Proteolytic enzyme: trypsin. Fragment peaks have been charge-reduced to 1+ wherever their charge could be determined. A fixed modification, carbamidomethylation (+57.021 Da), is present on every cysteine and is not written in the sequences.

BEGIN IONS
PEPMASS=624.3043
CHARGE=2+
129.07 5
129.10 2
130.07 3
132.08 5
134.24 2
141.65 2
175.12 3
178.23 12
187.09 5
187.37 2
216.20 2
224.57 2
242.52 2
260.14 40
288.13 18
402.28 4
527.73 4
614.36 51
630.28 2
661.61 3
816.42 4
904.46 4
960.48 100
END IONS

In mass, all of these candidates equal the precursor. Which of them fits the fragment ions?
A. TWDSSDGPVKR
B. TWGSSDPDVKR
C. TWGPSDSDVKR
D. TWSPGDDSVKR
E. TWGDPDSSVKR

TWGSSDPDVKR, option B.

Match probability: 0.99
Peaks accounted for: y1 at 175.12 | a2 at 260.14 | b2 at 288.13 | y3 at 402.28 | y5 at 614.36 | y7 at 816.42 | y9 at 960.48